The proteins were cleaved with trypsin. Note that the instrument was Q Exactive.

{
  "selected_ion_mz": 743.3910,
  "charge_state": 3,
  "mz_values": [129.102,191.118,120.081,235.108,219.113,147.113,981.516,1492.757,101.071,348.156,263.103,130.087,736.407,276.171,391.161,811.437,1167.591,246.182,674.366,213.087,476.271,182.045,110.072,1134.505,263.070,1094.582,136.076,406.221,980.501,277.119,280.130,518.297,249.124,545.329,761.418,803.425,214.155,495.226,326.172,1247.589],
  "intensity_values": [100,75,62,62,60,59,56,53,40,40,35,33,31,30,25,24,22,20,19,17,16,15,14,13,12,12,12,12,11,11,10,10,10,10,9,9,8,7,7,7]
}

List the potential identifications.
AFEFKLPDIGEGIHEGEIVK
Certainty: 0.99
Competing matches: none

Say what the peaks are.
110.07 imm(H), 120.08 imm(F), 129.10 y1-H2O, 130.09 y1-NH3, 147.11 y1, 191.12 a2, 213.09 internal PD, 219.11 b2, 246.18 y2, 249.12 internal FE-CO, 276.17 internal FK, 277.12 internal FE, 326.17 internal LPD, 348.16 b3, 406.22 y7²⁺, 495.23 b4, 518.30 internal EFKL, 545.33 y5, 674.37 y6, 736.41 b6, 803.43 y15²⁺, 811.44 y7, 1167.59 y11, 1492.76 y14

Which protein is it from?
Dihydrolipoyllysine-residue acetyltransferase component of pyruvate dehydrogenase complex (pdhC, P21883), residues 2 to 21.